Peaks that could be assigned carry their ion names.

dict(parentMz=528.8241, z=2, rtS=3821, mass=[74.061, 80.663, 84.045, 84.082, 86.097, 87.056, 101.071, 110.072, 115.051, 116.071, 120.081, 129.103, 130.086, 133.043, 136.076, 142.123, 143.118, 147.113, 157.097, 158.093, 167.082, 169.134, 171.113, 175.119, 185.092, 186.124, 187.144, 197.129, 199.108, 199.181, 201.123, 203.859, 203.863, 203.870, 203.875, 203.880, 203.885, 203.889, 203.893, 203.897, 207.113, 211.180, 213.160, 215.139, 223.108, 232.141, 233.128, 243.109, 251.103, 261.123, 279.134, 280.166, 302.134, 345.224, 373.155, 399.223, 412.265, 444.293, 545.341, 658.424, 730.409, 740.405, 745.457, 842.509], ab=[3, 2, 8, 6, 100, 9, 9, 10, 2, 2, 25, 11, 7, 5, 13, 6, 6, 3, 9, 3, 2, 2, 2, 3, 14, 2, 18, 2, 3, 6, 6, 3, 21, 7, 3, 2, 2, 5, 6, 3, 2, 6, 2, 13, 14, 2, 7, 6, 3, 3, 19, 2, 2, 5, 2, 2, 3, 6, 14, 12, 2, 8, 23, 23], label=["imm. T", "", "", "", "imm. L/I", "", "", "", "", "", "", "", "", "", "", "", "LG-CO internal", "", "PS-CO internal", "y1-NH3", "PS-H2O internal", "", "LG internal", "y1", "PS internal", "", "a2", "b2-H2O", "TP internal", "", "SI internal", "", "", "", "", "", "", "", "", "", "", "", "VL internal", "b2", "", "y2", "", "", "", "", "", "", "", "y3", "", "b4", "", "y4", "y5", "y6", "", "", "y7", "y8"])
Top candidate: LTPSITVLGR
Conf.: 99%
Other contenders: n/a
PTMs: none
Chemical formula: C47H85N13O14
Mass error: -0.2 ppm
Matched intensity: 51%
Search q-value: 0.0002
Measured neutral mass: 1055.634 Da
Order taken from the database: L1-T2

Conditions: The digestion used trypsin. The mass spectrometer was Q Exactive.